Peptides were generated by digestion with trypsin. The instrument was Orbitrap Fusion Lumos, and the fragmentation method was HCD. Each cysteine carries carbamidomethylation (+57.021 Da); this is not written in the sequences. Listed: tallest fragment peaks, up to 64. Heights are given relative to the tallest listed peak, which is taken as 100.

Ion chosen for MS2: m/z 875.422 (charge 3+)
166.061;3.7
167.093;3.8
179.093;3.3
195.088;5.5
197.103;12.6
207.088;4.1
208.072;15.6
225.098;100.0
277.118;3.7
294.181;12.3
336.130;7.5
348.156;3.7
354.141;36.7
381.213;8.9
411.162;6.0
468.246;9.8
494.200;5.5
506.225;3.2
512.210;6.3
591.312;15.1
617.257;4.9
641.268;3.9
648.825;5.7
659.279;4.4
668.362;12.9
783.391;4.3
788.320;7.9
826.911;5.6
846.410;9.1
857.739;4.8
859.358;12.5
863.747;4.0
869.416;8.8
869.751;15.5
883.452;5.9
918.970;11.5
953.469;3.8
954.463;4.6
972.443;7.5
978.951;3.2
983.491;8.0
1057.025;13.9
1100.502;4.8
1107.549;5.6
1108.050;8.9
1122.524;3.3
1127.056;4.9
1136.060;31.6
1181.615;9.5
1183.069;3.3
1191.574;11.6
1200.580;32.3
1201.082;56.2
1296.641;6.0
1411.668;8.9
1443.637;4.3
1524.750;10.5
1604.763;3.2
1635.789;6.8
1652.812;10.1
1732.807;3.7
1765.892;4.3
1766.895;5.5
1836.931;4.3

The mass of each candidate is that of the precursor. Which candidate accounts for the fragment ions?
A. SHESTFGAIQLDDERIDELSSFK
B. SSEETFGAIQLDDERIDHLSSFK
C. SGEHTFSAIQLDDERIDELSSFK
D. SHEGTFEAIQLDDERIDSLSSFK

Which one? D, SHEGTFEAIQLDDERIDSLSSFK. Matching the b and y ions to the spectrum gives 8 for A, 4 for B, 10 for C and 34 for D.

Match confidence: 99%
What each peak is: y2 at 294.181 | y3 at 381.213 | y4 at 468.246 | y6 at 668.362 | y7 at 783.391 | y10 at 1181.615 | y10++ at 591.312 | y11 at 1296.641 | y11++ at 648.825 | y12 at 1411.668 | y13 at 1524.750 | y14 at 1652.812 | y14++ at 826.911 | y15 at 1765.892 | y15++ at 883.452 | y16 at 1836.931 | y16++ at 918.970 | y17++ at 983.491 | y18++ at 1057.025 | y19++ at 1107.549 | y20++ at 1136.060 | y21++ at 1200.580 | y22+++ at 846.410 | b2 at 225.098 | b3 at 354.141 | b4 at 411.162 | b5 at 512.210 | b6 at 659.279 | b7 at 788.320 | b8 at 859.358 | b9 at 972.443 | b10 at 1100.502 | b13 at 1443.637 | b17++ at 978.951 | b20++ at 1122.524 | y14-NH3 at 1635.789 | y20-H2O++ at 1127.056 | y21-H2O++ at 1191.574 | b2-H2O at 207.088 | b3-H2O at 336.130 | b5-H2O at 494.200 | b6-H2O at 641.268 | a2 at 197.103 | prec-H2O+++ at 869.416 | prec-NH3+++ at 869.751 | int. FE at 277.118 | int. FEA at 348.156 | y19++ M+1 at 1108.050 | y21++ M+1 at 1201.082 | y15 M+1 at 1766.895